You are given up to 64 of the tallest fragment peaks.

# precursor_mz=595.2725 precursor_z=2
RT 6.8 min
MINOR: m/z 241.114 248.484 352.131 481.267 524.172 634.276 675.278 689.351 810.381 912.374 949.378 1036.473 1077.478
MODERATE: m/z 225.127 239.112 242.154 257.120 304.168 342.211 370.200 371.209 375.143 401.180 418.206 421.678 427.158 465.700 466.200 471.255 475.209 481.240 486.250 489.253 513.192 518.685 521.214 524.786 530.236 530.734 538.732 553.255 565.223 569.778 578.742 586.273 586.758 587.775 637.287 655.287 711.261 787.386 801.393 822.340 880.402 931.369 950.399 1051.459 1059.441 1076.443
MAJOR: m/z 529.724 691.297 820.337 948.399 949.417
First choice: LQQEGSENER
Posterior probability: 0.99
PTMs: none; Calculated mass: 1188.5371 Da; Precursor mass error: -5.6 ppm; Intensity explained: 54%; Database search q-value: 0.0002; From protein: Protein Hook homolog 1 (HOOK1, Q9UJC3); Residues: 479-488; Organism: Homo sapiens; Neutral mass: 1188.530 Da; Order not shown by the fragments: S6-E7, N8-R10
Peak identities:
m/z 225.127: b2-NH3
m/z 242.154: b2
m/z 342.211: a3
m/z 401.180: y3-NH3
m/z 418.206: y3
m/z 465.700: y8-H2O 2+
m/z 481.240: b4-H2O
m/z 529.724: y9-H2O 2+
m/z 538.732: y9 2+
m/z 586.273: precursor-H2O 2+
m/z 586.758: precursor-NH3 2+
m/z 634.276: y5
m/z 691.297: y6
m/z 820.337: y7
m/z 931.369: y8-NH3
m/z 948.399: y8
m/z 1059.441: y9-NH3
m/z 1076.443: y9

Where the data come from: Species of origin: Homo sapiens. Tissue ground under liquid nitrogen, lysed, TCA precipitated, trypsin digested; phosphopeptides enriched by IMAC; nanoElute reversed-phase gradient, timsTOF Pro in PASEF mode. The sample: material: esophagogastric junction tissue. The sample was digested using trypsin.